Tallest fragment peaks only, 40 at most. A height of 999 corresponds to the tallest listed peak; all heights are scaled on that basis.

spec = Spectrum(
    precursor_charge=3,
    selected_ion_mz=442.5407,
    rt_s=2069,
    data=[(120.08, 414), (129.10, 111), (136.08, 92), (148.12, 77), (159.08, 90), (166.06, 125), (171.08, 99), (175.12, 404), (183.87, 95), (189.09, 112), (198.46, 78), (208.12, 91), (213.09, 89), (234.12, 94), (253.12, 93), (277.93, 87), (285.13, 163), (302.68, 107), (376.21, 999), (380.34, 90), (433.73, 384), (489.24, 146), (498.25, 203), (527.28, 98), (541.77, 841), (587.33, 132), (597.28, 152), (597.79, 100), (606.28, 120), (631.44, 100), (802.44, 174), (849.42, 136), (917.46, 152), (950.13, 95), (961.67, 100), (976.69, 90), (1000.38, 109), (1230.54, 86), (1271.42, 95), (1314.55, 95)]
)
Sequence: GGESEDFSSVRR, confident, 99%
Modifications: none | Molecular formula: C53H84N18O22 | Monoisotopic mass: 1324.6008 Da | Precursor mass error: -0.4 ppm | Explained intensity: 58% | Cleavages seen: 7 of 11 | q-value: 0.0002 | Taxon: Mus musculus | Precursor neutral mass: 1324.600 Da
Matched peaks:
* 175.12 = y1
* 302.68 = y5 2+
* 376.21 = y6 2+
* 433.73 = y7 2+
* 498.25 = y8 2+
* 541.77 = y9 2+
* 606.28 = y10 2+
* 587.33 = y5-NH3
* 849.42 = y7-NH3
* 489.24 = y8-H2O 2+
* 597.28 = y10-H2O 2+
* 120.08 = Imm-F

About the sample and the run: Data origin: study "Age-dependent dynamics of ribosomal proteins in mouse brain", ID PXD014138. The specimen is from Mus musculus. The study examines how ribosomal protein composition changes with age in mouse brain tissues (cerebellum, hippocampus, cortex) compared with liver. Monosomes and polysomes were isolated at juvenile, young adult and mature adult ages and their proteins quantified by LC-MS/MS. Only one run is present, which appears to be a spectral library acquisition. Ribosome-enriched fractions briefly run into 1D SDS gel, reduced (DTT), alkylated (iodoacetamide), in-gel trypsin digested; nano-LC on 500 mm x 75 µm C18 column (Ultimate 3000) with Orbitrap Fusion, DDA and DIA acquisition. Sample conditions: strain: CD-1 IGS. Digestion enzyme: trypsin. Data acquired on Orbitrap Fusion.